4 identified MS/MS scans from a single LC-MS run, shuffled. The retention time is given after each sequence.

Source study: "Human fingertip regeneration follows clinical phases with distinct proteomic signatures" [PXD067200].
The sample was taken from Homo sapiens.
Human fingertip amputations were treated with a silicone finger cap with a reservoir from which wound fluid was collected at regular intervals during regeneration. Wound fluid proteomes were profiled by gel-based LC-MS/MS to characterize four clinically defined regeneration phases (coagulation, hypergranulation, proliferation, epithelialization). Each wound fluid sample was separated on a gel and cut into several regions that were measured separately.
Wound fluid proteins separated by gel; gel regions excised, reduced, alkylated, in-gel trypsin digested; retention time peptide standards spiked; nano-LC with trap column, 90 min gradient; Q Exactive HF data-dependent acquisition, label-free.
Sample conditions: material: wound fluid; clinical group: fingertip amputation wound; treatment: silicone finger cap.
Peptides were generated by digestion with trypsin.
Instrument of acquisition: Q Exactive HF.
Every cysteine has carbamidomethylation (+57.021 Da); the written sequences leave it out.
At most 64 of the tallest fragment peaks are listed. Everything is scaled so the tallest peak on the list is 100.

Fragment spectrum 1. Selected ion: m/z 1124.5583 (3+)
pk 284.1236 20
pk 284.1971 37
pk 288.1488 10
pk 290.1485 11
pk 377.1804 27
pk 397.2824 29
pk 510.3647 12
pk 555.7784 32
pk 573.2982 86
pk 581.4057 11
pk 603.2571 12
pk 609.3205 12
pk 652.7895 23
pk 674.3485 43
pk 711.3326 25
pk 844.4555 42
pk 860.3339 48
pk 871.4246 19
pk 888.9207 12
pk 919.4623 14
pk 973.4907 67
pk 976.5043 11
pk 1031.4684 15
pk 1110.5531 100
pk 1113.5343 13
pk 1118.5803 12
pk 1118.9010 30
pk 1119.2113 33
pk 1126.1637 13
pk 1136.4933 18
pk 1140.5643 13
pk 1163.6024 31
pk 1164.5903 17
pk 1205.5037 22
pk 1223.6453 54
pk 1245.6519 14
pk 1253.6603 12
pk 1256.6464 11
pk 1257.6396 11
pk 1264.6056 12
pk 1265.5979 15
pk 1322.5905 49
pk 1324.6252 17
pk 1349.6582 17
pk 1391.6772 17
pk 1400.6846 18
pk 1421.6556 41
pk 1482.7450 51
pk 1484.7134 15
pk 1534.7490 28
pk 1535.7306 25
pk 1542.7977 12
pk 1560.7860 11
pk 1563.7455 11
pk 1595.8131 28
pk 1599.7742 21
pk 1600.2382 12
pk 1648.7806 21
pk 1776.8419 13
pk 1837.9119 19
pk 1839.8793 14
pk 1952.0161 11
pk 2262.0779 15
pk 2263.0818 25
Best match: RMPCAEDYLSVVLNQLCVLHEK(ac)TPVSDR [90%]
Assignments:
- 288.15: b2
- 290.15: y2
- 377.18: y3
- 555.78: y9++
- 573.30: y5
- 603.26: b10-H2O++
- 652.79: b11-H2O++
- 674.35: y6
- 711.33: b12++
- 844.46: y7
- 860.33: b7
- 888.92: b15++
- 919.46: y15++
- 973.49: y8
- 1110.55: y9
- 1118.58: y19++
- 1118.90: prec-NH3+++
- 1136.49: b9
- 1205.50: b10-H2O
- 1223.65: y10
- 1256.65: y21++
- 1264.61: b21++
- 1322.59: b11
- 1349.66: b22++
- 1391.68: b23-NH3++
- 1421.66: b12
- 1482.75: y12
- 1534.75: b13
- 1595.81: y13
- 1599.77: y27-NH3++
- 1648.78: b14
- 1776.84: b15
- 1837.91: y15
- 2262.08: b19
- 2263.08: b19 13C
RT (min): 105.7

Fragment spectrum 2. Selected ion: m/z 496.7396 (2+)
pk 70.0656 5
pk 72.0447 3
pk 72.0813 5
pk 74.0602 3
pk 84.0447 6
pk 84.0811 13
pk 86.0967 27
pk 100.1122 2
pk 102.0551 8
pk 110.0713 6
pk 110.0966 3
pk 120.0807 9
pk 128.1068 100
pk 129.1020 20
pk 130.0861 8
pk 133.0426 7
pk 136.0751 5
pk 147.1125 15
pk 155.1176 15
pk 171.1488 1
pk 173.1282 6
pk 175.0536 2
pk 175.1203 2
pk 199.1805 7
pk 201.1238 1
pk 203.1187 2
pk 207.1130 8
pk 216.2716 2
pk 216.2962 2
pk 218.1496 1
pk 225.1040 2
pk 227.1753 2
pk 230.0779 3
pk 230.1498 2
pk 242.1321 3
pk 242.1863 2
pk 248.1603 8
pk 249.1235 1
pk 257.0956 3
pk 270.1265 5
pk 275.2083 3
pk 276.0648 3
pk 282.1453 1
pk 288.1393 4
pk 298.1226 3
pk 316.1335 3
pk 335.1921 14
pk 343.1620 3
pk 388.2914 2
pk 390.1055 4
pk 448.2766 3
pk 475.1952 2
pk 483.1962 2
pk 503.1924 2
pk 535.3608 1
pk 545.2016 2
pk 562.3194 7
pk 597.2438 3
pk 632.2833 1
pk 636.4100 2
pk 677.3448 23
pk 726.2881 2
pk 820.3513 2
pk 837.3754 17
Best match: (ac)-LCDNLSTK [85%]
Assignments:
- 74.06: T immonium
- 84.08: K-NH3 immonium
- 86.10: L/I immonium
- 128.11: a1
- 129.10: y1-H2O
- 130.09: y1-NH3
- 133.04: C(cam) immonium
- 147.11: y1
- 173.13: int. LS-CO
- 201.12: int. LS
- 230.08: int. DN
- 230.15: y2-H2O
- 248.16: y2
- 276.06: int. CD
- 288.14: a2
- 298.12: b2-H2O
- 316.13: b2
- 335.19: y3
- 343.16: int. DNL
- 390.11: int. CDN
- 448.28: y4
- 503.19: int. CDNL
- 545.20: b4
- 562.32: y5
- 677.34: y6
- 820.35: y7-NH3
- 837.38: y7
RT (min): 51.8

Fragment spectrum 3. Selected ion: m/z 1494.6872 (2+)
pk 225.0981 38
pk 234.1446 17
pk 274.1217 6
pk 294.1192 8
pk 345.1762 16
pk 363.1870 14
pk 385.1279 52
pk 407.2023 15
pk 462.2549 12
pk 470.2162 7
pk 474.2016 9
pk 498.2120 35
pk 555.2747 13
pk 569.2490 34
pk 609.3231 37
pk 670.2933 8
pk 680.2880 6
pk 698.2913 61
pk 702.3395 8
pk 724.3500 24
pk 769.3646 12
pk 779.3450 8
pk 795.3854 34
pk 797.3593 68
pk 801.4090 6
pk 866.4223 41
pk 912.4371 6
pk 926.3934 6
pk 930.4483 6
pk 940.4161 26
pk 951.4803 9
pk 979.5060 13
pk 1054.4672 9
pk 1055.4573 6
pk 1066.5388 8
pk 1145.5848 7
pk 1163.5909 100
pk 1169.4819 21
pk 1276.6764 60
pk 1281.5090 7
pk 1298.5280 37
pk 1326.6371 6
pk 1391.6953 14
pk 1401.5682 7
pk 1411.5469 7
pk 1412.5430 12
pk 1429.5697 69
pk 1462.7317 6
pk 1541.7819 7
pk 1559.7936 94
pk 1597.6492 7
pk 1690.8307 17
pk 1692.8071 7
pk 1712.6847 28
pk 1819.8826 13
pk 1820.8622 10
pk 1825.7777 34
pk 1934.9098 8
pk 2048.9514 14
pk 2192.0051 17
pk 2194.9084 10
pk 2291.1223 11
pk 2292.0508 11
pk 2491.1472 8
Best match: SHCIAEVE(me)NDEMPADLPSLAADFVESK [90%]
Assignments:
- 225.10: b2
- 234.14: y2
- 274.12: int. CI
- 345.18: y3-H2O
- 363.19: y3
- 385.13: b3
- 462.25: y4
- 470.22: a4
- 474.20: int. CIAE
- 498.21: b4
- 555.27: int. PSLAAD
- 569.25: b5
- 609.32: y5
- 670.29: a6
- 698.29: b6
- 724.35: y6
- 769.36: a7
- 779.35: b7-H2O
- 795.39: y7
- 797.36: b7
- 866.42: y8
- 940.42: b8
- 979.51: y9
- 1054.47: b9
- 1066.54: y10
- 1145.58: y11-H2O
- 1163.59: y11
- 1169.48: b10
- 1276.68: y12
- 1281.51: b11-NH3
- 1298.53: b11
- 1391.70: y13
- 1401.57: a12
- 1411.55: b12-H2O
- 1412.54: b12-NH3
- 1429.57: b12
- 1462.73: y14
- 1541.78: y15-H2O
- 1559.79: y15
- 1597.65: b14
- 1690.83: y16
- 1712.68: b15
- 1819.88: y17
- 1825.78: b16
- 1934.91: y18
- 2048.95: y19
- 2192.01: y20
- 2491.15: y23
RT (min): 99.4

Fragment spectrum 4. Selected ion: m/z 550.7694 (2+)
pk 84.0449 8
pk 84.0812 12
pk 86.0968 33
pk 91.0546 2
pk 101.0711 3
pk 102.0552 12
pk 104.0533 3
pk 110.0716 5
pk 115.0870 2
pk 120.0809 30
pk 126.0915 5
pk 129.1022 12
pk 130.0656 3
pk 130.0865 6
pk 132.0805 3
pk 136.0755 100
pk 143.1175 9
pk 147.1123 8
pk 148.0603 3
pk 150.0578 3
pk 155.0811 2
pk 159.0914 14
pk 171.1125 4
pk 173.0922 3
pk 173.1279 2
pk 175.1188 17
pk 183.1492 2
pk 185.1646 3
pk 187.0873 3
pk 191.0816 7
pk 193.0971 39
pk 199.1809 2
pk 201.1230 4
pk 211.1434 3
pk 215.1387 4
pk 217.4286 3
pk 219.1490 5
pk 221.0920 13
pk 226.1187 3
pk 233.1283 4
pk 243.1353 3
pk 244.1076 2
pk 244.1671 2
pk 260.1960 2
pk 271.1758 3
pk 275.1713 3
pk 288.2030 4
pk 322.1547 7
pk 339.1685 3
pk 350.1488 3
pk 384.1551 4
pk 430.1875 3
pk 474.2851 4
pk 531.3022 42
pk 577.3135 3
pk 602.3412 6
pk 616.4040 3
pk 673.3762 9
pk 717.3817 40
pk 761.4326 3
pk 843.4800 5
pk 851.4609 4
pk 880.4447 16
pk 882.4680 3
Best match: GYYWGWIR [99%]
Assignments:
- 86.10: L/I immonium
- 136.08: Y immonium
- 159.09: W immonium
- 175.12: y1
- 193.10: a2
- 221.09: b2
- 244.11: int. WG
- 271.18: y2-NH3
- 288.20: y2
- 322.15: int. YW-CO
- 350.15: int. YW
- 384.16: b3
- 430.19: int. WGW
- 474.29: y3
- 531.30: y4
- 717.38: y5
- 880.44: y6
RT (min): 81.8